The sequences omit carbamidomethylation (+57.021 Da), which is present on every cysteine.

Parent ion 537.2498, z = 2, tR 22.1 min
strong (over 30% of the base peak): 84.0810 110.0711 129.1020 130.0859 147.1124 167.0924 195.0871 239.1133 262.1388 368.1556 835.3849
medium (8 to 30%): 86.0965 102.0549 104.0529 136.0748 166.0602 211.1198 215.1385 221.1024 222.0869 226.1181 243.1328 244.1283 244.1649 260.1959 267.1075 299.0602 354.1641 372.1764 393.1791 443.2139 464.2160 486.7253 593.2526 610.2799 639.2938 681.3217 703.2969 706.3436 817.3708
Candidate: THEIEAMDK
Match probability: 99%
Mods: none | Elemental formula: C44H72N12O17S | Theoretical neutral mass: 1072.4859 Da | Error: -0.8 ppm | Matched intensity: 77% | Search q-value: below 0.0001 | Measured neutral mass: 1072.485 Da | Residues the ladder does not order: none
Fragment annotation: 147.1124 y1; 262.1388 y2; 393.1791 y3; 464.2160 y4; 593.2526 y5; 706.3436 y6; 835.3849 y7; 486.7253 y8++; 239.1133 b2; 368.1556 b3; 610.2799 b5; 681.3217 b6; 129.1020 y1-H2O; 130.0859 y1-NH3; 244.1283 y2-H2O; 817.3708 y7-H2O; 221.1024 b2-H2O; 211.1198 a2; 215.1385 int(EI-CO); 243.1328 int(EI); 267.1075 int(HE); 354.1641 int(EIE-H2O); 372.1764 int(EIE); 443.2139 int(EIEA); 84.0810 imm(K-NH3); 86.0965 imm(L/I); 102.0549 imm(E); 104.0529 imm(M); 110.0711 imm(H)

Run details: Organism: Mytilus edulis. The sample: material: digestive gland mitochondria; extract: phosphoprotein enrichment; treatment: hypoxia-reoxygenation (10 min anoxia, 15 min reoxygenation). The protease here was trypsin. Data were collected on Q Exactive.